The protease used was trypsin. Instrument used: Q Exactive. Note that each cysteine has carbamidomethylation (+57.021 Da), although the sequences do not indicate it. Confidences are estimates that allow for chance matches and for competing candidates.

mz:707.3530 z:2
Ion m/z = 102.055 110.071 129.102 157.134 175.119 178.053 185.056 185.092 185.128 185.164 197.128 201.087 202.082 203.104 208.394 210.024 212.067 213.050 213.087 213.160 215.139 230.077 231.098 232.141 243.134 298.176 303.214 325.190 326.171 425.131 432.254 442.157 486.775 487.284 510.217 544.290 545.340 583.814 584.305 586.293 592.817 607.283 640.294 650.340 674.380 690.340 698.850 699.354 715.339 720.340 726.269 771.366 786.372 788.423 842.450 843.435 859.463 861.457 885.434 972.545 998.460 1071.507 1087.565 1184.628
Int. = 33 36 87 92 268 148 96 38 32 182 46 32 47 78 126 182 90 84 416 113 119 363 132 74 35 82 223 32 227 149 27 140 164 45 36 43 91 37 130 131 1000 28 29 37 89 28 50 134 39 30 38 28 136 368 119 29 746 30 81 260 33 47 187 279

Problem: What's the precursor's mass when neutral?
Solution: 1412.691 Da, where the mass equals 2 times (m/z − 1.00728).

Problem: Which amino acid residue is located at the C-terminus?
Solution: R = arginine.

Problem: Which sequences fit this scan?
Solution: DNPDIANEIEKR (prob. 0.99)

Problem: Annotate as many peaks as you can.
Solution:
- y1, 175.119
- y2, 303.214
- y3, 432.254
- y4, 545.340
- y5, 674.380
- y6, 788.423
- y7, 859.463
- y8, 972.545
- y8²⁺, 486.775
- y9, 1087.565
- y9²⁺, 544.290
- y10, 1184.628
- y10²⁺, 592.817
- b2, 230.077
- b4, 442.157
- y10-H2O²⁺, 583.814
- y10-NH3²⁺, 584.305
- b2-H2O, 212.067
- b2-NH3, 213.050
- b4-NH3, 425.131
- a2, 202.082
- int IA-CO, 157.134
- int PD-CO, 185.092
- int IA, 185.128
- int PD, 213.087
- int EI-CO, 215.139
- int EI, 243.134
- int PDI, 326.171
- int PDIANE, 640.294
- immonium E, 102.055

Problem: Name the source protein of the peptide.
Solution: Protein RecA (recA, A0A9R0U7P0), residues 312 to 323.

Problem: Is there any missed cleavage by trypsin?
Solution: 1 missed, following K11.